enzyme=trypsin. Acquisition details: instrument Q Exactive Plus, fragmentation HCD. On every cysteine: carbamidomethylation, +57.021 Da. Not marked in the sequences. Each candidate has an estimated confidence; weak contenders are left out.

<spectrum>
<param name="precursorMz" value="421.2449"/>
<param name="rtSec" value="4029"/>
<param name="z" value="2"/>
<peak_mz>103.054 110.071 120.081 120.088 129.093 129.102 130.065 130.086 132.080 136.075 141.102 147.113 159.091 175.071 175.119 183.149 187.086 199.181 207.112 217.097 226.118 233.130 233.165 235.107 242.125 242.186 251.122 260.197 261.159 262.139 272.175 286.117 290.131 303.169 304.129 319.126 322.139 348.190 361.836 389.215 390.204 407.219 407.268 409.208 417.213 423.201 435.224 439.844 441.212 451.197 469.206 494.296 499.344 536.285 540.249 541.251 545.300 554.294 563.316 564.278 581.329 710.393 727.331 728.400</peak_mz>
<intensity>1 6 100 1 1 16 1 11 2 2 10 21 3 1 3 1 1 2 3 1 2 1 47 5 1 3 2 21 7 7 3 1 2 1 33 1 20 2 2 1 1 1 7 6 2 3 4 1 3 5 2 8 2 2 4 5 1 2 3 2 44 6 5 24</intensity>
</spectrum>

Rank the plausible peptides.
  LFSSFLK (secure)

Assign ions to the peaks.
ion	m/z
y1	147.113
y2	260.197
y3	407.268
y4	494.296
y5	581.329
y6	728.400
b2	261.159
b3	348.190
b4	435.224
y1-H2O	129.102
y1-NH3	130.086
y2-H2O	242.186
y5-H2O	563.316
y6-H2O	710.393
b4-H2O	417.213
b5-H2O	564.278
a2	233.165
int SS	175.071
int FS-CO	207.112
int FS-H2O	217.097
int FS	235.107
int FSS-H2O	304.129
int FSS	322.139
int FSSF	469.206
imm. F	120.081

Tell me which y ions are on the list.
y1, y2, y3, y4, y5 and y6.

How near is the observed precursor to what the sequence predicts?
By calculation the m/z is 421.2445, which means an error of +0.8 ppm.

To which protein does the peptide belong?
Protein 4.1 (EPB41, P11171), residues 82 to 88.